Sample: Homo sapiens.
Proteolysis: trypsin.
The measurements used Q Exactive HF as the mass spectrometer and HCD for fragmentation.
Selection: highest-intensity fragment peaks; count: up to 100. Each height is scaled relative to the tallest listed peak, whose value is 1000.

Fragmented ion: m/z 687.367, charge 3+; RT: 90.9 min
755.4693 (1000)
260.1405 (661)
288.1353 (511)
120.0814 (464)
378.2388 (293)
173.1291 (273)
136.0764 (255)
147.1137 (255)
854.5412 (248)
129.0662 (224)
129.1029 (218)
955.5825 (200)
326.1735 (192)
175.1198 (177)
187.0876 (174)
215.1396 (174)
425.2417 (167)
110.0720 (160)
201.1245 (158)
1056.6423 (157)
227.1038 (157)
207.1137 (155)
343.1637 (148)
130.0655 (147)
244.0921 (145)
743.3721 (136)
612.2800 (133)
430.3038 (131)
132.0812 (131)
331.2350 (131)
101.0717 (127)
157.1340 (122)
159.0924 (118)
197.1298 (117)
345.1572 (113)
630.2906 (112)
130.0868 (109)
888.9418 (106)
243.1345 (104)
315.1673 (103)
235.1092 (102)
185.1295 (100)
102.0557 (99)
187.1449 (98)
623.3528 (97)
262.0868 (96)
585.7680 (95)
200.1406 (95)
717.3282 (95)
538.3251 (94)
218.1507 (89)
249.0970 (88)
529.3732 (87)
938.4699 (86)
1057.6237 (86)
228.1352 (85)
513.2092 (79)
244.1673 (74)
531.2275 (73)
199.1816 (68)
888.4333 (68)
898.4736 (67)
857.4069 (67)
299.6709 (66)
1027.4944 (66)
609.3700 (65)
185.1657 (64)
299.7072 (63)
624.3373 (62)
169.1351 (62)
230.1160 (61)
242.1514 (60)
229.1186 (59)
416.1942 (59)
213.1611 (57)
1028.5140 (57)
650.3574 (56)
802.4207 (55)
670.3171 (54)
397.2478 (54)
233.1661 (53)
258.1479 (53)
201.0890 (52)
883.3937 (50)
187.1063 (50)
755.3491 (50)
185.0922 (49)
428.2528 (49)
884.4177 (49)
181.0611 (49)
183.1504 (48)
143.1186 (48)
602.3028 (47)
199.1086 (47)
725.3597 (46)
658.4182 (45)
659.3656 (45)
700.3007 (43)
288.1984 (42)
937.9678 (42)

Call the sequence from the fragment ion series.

Precursor m/z 687.367, charge 3+, neutral mass 2059.079 Da.

The y ladder begins at 19.018 (water plus a proton) and is read from the C-terminus:
y1 147.1137: +128.0959 = K
y2 218.1507: +71.0370 = A
y3 331.2350: +113.0843 = L/I
y4 430.3038: +99.0688 = V
y5 529.3732: +99.0694 = V
y6 658.4182: +129.0450 = E
y7 755.4693: +97.0511 = P
y8 854.5412: +99.0719 = V
y9 955.5825: +101.0413 = T
y10 1056.6423: +101.0598 = T
What remains between the final y ion and the whole peptide (MH+)? 1003.44 = a stretch that the mass alone does not identify

Beginning at a proton (1.007), read the b ions from the N-terminus:
b2 288.1353: +287.1280 = a gap consistent with M + R, or T + W
b3 345.1572: +57.0219 = G
b4 416.1942: +71.0370 = A
b5 531.2275: +115.0333 = D
b6 630.2906: +99.0631 = V
b7 743.3721: +113.0815 = L/I

Given the precursor mass, the b ion at 743.3721 and the y ion at 1056.6423 break bonds that are 261.08 apart: a gap consistent with M(+15.99) + N

Partial sequence: [287.1280 Da]GADVL[261.08 Da]TTVPEVVLAK. L = Leu or Ile.

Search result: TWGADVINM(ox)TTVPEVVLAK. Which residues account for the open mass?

The gap of 287.1280 is TW, calculated 287.127.
The gap of 261.08 is NM(ox), calculated 261.078.
Calculated mass 2059.066 Da; observed 2059.079 Da.

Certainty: 99%
Assignments: y1 (147.1137), y2 (218.1507), y3 (331.2350), y4 (430.3038), y5 (529.3732), y6 (658.4182), y7 (755.4693), y7++ (378.2388), y8 (854.5412), y9 (955.5825), y10 (1056.6423), y12++ (659.3656), b2 (288.1353), b3 (345.1572), b4 (416.1942), b5 (531.2275), b6 (630.2906), b7 (743.3721), y1-H2O (129.1029), y1-NH3 (130.0868), y2-H2O (200.1406), y2-NH3 (201.1245), y12-H2O++ (650.3574), b5-H2O (513.2092), b6-H2O (612.2800), b7-H2O (725.3597), a2 (260.1405), int. GA-CO (101.0717), int. GA (129.0662), int. LA-CO (157.1340), int. VP-CO (169.1351), int. LA (185.1295), int. VI-CO (185.1657), int. VP (197.1298), int. PE-CO (199.1086), int. VI (213.1611), int. PE (227.1038), int. IN (228.1352), int. EV (229.1186), int. GAD (244.0921), int. NM(ox) (262.0868), int. VPE (326.1735), int. GADV (343.1637), int. VPEV (425.2417), int. PEVVL (538.3251), immonium E (102.0557), immonium W (159.0924)